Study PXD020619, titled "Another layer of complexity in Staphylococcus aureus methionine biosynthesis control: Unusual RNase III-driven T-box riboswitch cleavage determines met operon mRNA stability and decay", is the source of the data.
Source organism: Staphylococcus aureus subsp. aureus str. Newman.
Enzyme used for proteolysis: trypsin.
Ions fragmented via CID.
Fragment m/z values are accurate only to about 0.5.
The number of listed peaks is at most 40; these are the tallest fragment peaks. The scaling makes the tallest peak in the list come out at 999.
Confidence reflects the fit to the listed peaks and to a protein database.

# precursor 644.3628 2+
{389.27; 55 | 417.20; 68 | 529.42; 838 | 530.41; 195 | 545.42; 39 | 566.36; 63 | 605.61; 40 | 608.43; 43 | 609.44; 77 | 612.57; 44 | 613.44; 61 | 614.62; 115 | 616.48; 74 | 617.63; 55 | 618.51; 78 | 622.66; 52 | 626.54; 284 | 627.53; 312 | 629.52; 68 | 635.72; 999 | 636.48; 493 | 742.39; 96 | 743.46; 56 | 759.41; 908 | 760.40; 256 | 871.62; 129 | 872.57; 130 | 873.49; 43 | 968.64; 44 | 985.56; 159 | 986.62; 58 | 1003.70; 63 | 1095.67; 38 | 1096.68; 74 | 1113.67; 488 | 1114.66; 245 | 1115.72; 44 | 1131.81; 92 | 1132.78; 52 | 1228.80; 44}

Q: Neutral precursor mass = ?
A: First m/z − 1.00728, then × 2: 1286.711 Da.

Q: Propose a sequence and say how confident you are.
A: RMEQVDLIKR [99%]

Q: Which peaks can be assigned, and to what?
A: 389.27: a3, 417.20: b3, 529.42: y4, 530.41: y4+i, 545.42: b4, 566.36: y9(2+), 635.72: precursor-H2O(2+), 742.39: b6-NH3, 759.41: b6, 760.40: b6+i, 871.62: y7, 872.57: b7, 873.49: b7+i, 968.64: b8-NH3, 985.56: b8, 986.62: b8+i, 1095.67: b9-H2O, 1096.68: b9-NH3, 1113.67: b9, 1131.81: y9, 1132.78: y9+i

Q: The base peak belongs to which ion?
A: The ion precursor-H2O(2+) accounts for m/z 635.72: the whole peptide after loss of water.

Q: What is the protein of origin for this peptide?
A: HTH-type transcriptional regulator MgrA (mgrA, P0C1S0), residues 75 to 84.

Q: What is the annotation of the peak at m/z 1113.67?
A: You are looking at b9 at m/z 1113.67, which corresponds to the first 9 residues (RMEQVDLIK), charge 1+.

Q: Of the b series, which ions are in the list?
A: b3, b4, b6, b7, b8 and b9.